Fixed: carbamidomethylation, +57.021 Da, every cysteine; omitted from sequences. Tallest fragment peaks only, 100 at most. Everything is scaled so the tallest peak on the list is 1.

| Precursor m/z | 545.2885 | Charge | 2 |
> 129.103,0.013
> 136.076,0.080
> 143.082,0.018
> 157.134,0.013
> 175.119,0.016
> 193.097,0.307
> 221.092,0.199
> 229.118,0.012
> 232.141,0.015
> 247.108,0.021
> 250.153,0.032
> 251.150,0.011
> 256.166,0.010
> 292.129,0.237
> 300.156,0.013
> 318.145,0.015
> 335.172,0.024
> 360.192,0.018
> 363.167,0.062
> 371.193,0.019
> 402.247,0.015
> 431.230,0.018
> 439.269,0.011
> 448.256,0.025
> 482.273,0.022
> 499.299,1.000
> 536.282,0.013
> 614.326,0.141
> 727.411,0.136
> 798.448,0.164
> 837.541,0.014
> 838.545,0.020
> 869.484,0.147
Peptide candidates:
#1 GYAALDPGLGR [99%]
Formula: C48H76N14O15; Intensity explained: 94%; Backbone bonds with an ion: 8 of 10; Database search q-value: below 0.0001; Residues whose order the peaks leave open: G1-Y2, G8-L9
Ion assignments:
immonium Y: 136.076
int. AA: 143.082
y(1): 175.119
a(2): 193.097
b(2): 221.092
int. LD: 229.118
y(2): 232.141
y(5)++: 250.153
int. AAL: 256.166
b(3): 292.129
int. ALD: 300.156
a(4): 335.172
b(4): 363.167
int. AALD: 371.193
y(4): 402.247
y(5)-NH3: 482.273
y(5): 499.299
precursor-H2O++: 536.282
y(6): 614.326
y(7): 727.411
y(8): 798.448
y(9): 869.484

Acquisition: The sample was prepared from Moorella thermoacetica ATCC 39073. Conditions of this sample: strain: ATCC 39073. Proteolysis was carried out with trypsin. MS instrument: Orbitrap Fusion Lumos | fragmentation: HCD.